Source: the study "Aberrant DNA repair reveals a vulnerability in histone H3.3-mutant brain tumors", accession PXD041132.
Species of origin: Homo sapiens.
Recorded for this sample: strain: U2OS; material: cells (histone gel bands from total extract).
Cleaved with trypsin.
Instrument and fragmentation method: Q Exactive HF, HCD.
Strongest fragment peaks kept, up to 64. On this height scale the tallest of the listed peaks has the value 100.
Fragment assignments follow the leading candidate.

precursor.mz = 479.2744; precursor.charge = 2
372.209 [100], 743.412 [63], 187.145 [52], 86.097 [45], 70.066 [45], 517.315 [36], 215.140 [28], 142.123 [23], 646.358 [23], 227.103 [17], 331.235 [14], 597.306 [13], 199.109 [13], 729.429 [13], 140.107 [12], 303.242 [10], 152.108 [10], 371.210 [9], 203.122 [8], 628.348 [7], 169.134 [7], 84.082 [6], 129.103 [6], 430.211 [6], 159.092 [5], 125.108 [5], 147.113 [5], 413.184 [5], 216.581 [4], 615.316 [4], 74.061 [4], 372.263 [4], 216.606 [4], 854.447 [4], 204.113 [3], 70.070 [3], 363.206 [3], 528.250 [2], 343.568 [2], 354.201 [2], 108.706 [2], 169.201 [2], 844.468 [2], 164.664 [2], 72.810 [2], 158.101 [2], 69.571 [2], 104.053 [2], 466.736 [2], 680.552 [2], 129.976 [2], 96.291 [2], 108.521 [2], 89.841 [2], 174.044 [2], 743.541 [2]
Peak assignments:
372.209: y5++
743.412: y5
187.145: a2
86.097: imm(L/I)
70.066: imm(P)
517.315: y3
215.140: b2
646.358: y4
227.103: int(PE)
331.235: y2
597.306: int(PEWK[Propionyl])
199.109: int(TP)
371.210: int(WK[Propionyl])
628.348: y4-H2O
84.082: imm(K-NH3)
129.103: y1-H2O
159.092: imm(W)
147.113: y1
413.184: int(PEW)
74.061: imm(T)
363.206: y5-H2O++
Candidates:
  LTPEWK[Propionyl]K 0.90
Precursor mass error: +1.2 ppm; Explained intensity: 76%; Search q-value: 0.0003; Organism: Homo sapiens; Order not shown by the fragments: L1-T2